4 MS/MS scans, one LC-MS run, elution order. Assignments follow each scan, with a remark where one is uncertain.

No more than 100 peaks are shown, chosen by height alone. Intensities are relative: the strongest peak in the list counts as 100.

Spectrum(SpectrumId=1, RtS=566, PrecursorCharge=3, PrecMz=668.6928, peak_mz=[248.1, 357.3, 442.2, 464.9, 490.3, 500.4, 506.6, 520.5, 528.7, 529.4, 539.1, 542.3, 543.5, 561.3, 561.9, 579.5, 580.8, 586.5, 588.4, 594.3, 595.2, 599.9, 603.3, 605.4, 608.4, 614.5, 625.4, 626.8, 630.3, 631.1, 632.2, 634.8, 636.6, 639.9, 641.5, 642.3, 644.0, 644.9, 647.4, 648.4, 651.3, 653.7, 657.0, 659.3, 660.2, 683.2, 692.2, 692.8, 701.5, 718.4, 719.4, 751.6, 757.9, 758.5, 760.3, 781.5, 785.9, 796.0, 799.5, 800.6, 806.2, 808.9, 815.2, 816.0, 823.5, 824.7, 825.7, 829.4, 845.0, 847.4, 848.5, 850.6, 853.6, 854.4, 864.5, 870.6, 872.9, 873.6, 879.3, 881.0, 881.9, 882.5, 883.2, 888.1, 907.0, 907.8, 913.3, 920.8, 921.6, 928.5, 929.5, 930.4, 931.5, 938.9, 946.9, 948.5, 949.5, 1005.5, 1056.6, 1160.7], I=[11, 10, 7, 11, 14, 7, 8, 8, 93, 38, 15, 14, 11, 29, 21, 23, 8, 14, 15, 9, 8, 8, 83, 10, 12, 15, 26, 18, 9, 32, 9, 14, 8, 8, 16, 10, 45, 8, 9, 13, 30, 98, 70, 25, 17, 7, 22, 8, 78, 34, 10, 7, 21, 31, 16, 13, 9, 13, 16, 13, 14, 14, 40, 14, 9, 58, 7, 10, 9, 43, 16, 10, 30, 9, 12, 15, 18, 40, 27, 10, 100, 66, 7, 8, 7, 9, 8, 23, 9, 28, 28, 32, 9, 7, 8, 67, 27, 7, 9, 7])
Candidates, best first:
  SVTVKSNERGEVN[Deamidated]IDDLK [85%]
  none of these [15%]
Protein match: Probable glycine dehydrogenase (decarboxylating) subunit 2 (gcvPB, A6QH79) | Organism: Staphylococcus aureus
Assignments:
y4+ 490.3
y5+ 603.3
y6+ 718.4
y17+++ 639.9
b11++ 594.3
b12++ 644.0
b13++ 701.5
b14++ 757.9
b15++ 815.2
b16++ 872.9
y8-H2O+ 928.5
y6+ isotope 719.4

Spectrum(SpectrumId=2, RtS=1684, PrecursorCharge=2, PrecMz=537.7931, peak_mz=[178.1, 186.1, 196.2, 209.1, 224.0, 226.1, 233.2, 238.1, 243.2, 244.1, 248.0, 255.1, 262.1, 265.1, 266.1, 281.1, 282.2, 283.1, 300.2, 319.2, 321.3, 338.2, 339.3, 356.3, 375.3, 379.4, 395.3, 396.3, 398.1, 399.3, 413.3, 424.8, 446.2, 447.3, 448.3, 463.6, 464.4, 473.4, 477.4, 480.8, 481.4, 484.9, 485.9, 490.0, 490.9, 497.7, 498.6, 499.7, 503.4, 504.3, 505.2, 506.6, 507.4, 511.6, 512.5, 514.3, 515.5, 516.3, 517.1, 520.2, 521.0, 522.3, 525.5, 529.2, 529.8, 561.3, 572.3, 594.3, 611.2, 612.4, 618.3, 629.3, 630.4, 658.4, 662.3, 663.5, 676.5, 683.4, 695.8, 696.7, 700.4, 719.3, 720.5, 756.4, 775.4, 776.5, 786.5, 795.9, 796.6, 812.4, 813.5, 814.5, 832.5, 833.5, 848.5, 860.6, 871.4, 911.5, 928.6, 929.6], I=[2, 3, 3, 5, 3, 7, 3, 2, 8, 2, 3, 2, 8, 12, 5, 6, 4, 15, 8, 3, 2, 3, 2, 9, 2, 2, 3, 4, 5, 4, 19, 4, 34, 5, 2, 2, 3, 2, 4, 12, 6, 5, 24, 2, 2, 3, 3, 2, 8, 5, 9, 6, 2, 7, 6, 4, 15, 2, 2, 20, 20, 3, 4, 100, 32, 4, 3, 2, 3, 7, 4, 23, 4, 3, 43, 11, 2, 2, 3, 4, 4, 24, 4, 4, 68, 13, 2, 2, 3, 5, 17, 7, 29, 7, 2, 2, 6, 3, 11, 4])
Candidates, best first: unidentified

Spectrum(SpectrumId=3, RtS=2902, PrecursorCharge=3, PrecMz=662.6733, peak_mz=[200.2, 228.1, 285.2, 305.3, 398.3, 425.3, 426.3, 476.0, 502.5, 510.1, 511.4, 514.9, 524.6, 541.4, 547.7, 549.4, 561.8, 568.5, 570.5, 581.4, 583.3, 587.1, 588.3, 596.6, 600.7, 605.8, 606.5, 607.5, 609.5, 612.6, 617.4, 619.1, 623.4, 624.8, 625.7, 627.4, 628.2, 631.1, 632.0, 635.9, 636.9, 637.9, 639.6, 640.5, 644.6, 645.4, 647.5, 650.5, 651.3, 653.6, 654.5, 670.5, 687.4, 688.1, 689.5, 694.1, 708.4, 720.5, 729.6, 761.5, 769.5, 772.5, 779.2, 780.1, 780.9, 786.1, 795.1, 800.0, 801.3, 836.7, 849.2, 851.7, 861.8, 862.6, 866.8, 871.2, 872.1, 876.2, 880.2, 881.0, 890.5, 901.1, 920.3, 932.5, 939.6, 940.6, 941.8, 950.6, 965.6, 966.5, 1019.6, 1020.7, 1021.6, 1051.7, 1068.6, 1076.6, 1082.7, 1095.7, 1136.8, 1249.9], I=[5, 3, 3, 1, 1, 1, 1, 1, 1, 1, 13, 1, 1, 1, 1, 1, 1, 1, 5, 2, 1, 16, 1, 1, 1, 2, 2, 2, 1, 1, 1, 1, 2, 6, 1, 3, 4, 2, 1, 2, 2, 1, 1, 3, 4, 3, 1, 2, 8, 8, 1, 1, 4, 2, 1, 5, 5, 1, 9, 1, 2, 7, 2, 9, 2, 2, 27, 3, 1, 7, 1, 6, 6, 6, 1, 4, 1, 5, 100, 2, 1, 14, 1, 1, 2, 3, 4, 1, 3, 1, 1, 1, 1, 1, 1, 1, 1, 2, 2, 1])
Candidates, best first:
  NIGIMAHIDAGK[Carbamidomethyl]TTTTER [70%]
  none of these [30%]
Assignments:
y6+ 708.4
y9++ 511.4
y12++ 694.1
y13++ 729.6
y14++ 795.1
y15++ 851.7
y16++ 880.2
y16+++ 587.1
b2+ 228.1
b3+ 285.2
b9+ 965.6
a2+ 200.2
b9+ isotope 966.5

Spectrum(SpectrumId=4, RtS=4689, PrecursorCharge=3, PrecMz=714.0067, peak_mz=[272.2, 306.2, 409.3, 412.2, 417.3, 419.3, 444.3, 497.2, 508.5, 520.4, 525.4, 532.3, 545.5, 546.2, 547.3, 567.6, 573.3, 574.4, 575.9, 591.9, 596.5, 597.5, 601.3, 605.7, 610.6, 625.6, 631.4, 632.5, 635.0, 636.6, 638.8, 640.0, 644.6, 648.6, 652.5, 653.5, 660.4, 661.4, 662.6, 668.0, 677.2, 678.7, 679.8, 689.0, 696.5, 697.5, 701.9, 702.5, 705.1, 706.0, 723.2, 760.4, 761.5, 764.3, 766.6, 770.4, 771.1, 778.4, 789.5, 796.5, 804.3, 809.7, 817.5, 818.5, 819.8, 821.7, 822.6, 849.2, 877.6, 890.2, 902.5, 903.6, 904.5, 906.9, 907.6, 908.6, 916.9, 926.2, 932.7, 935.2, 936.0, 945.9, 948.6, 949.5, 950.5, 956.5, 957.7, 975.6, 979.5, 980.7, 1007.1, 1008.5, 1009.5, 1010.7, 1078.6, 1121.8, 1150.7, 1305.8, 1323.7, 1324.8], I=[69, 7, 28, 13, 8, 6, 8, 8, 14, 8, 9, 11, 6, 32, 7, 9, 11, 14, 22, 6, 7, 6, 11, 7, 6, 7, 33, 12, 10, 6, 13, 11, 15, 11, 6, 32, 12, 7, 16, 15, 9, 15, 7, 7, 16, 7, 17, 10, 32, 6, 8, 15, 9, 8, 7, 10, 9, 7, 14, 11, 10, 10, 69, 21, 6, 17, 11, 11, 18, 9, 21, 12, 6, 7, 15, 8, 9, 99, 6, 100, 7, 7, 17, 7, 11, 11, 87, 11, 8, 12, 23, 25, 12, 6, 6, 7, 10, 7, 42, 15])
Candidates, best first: no peptide assigned

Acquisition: The analysed material came from Staphylococcus aureus subsp. aureus str. Newman. Conditions of this sample: strain: Newman; material: cells; medium: chemically defined medium without methionine; treatment: methionine addition after methionine deprivation; dose: 10 mM methionine; time: 240 min after methionine addition; method: Orbitrap Elite, label-free. Peptides were produced with trypsin as the protease. Fragmentation was done with CID. Expect fragment mass errors of up to 0.5 m/z.